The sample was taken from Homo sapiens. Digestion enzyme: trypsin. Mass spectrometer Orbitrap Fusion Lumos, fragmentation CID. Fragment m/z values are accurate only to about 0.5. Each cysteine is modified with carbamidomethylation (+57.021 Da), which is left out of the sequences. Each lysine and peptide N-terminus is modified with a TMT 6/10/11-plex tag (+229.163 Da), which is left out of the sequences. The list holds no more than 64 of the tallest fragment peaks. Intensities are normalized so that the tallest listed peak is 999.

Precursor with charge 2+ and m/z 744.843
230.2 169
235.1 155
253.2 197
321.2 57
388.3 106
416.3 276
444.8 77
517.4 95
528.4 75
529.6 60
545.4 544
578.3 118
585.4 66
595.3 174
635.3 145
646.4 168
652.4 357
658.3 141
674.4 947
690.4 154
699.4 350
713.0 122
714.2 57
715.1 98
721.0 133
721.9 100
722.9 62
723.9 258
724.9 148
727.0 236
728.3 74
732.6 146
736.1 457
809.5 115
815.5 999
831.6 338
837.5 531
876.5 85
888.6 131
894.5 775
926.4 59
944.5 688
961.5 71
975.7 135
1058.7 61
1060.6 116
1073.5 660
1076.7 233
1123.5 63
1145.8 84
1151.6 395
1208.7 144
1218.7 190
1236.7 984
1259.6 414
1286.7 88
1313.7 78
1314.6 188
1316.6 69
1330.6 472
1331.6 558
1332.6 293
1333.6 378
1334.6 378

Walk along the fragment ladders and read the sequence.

The precursor at m/z 744.843 with charge 2+ has a neutral mass of 1487.671 Da.

y-ion series, C-terminus onward, starting at 19.018 (water plus a proton):
y? 595.3: +576.3 = unidentified residues
y? 652.4: +57.1 = G
y? 815.5: +163.1 = Y
y? 944.5: +129.0 = E
y? 1073.5: +129.0 = E
Intact peptide (MH+) less the final y ion: 415.2 = W with the terminal +229.16

b ladder as read from the N-terminus, with a proton (1.007) as the base:
b1 416.3: +415.3 = W with the terminal +229.16
b2 545.4: +129.1 = E
b3 674.4: +129.0 = E
b4 837.5: +163.1 = Y
b5 894.5: +57.0 = G
b7 1151.6: +257.1 = a gap consistent with A + W, or C(+57.02) + P, or E + Q, or R + T
b8 1314.6: +163.0 = Y
Gap from the last b ion to MH+ - H2O: 156.1 = R

So far the sequence reads WEEYG[257.1]YR, with masses in place of the unread parts.

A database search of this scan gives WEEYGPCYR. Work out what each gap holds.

257.1 = PC(+57.02) (calculated 257.083)
The whole peptide comes to 1487.671 Da, against 1487.671 measured.

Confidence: firm
Fragment annotation: y4 (595.3), y5 (652.4), y6 (815.5), y7 (944.5), y8 (1073.5), b1 (416.3), b2 (545.4), b3 (674.4), b4 (837.5), b5 (894.5), b7 (1151.6), b8 (1314.6), y2-NH3 (321.2), y4-NH3 (578.3), y5-NH3 (635.3), y7-H2O (926.4), b5-H2O (876.5), a1 (388.3), a2 (517.4), a3 (646.4), a4 (809.5), a7 (1123.5), a8 (1286.7), precursor-H2O^2 (736.1)